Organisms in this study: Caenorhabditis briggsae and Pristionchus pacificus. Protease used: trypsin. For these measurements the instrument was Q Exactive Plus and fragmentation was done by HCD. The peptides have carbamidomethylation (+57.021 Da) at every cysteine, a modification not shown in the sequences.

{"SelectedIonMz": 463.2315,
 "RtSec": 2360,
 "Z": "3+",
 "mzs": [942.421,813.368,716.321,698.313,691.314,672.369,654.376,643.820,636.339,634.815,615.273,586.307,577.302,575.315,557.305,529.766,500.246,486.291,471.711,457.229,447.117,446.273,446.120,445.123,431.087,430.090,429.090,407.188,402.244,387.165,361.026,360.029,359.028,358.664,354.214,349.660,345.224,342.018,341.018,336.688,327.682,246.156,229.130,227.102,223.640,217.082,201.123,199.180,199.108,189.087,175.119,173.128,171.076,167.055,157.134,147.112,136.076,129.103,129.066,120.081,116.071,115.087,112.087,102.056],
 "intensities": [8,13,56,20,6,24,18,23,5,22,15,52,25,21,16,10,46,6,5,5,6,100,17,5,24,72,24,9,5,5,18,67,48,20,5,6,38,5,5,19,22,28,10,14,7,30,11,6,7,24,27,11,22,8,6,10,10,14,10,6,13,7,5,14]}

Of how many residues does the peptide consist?
Number of residues: 12.

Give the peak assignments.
{"175.119": "y1 +R", "246.156": "y2 +A", "345.224": "y3 +V", "446.273": "y4 +T", "223.640": "y4²⁺", "575.315": "y5 +E", "672.369": "y6 +P", "336.688": "y6²⁺", "529.766": "y9²⁺ +RDD", "586.307": "y10²⁺ +L", "643.820": "y11²⁺ +D", "217.082": "b2 +TD", "716.321": "b6", "358.664": "b6²⁺", "813.368": "b7 +P", "407.188": "b7²⁺", "942.421": "b8 +E", "471.711": "b8²⁺", "229.130": "y2-NH3", "557.305": "y5-H2O", "327.682": "y6-H2O²⁺", "577.302": "y10-H2O²⁺", "634.815": "y11-H2O²⁺", "698.313": "b6-H2O", "349.660": "b6-H2O²⁺", "189.087": "a2", "457.229": "prec-H2O³⁺", "173.128": "int. TV-CO", "199.108": "int. PE-CO", "201.123": "int. TV", "227.102": "int. PE", "387.165": "int. RDD", "500.246": "int. DLRD", "102.056": "Imm-E", "112.087": "Imm-R-NH3"}

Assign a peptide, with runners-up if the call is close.
TDLRDDPETVAR
How sure: 0.99

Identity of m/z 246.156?
m/z 246.156 corresponds to y2, i.e. the last 2 residues (AR), charge 1+.